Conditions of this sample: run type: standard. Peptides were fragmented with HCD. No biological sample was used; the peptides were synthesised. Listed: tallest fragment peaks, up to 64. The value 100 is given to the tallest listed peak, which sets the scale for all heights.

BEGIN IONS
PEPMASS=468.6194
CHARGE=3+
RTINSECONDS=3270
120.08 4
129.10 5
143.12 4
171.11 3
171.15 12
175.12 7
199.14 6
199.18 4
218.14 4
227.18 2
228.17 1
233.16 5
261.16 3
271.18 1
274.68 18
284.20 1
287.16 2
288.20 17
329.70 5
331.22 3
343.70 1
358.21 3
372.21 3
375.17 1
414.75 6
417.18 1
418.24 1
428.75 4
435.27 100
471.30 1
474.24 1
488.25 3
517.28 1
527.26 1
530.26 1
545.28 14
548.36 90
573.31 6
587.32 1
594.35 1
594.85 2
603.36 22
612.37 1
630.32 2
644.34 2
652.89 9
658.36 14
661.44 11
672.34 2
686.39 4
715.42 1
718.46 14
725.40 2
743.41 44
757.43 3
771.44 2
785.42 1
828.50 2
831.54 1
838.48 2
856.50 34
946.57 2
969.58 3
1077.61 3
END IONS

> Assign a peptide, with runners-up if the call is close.
VVKMDLGLLFLR - very high, 99%

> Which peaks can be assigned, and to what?
y3 435.27, y4 548.36, b7 743.41, b8 856.50, y10 2+ 603.36, y4 2+ 274.68, y2 288.20, y6 718.46, a2 171.15, y5 661.44, y11 2+ 652.89, y1 175.12, b5 573.31, b2 199.14, int. LF-CO 233.16, imm. F 120.08, b8 2+ 428.75, int. LG-CO 143.12, b6 686.39, y3 2+ 218.14, int. LL-CO 199.18, int. KMDL 488.25, b7 2+ 372.21, y5 2+ 331.22, int. LF 261.16, b9 969.58, int. LG 171.11, y9 1077.61, int. LL 227.18, b7-H2O 725.40, a8 828.50, y10-NH3 2+ 594.85, y8 946.57, b5 2+ 287.16, b8-H2O 838.48, int. KMD 375.17, y2-NH3 271.18, int. VK 228.17, a7 715.42, int. LGL 284.20, int. MDLG 417.18, y10-H2O 2+ 594.35, y3-NH3 418.24, b6 2+ 343.70, y7 831.54, int. VKMD 474.24

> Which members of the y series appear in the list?
y1, y2, y3, y4, y5, y6, y7, y8, y9, y10 and y11.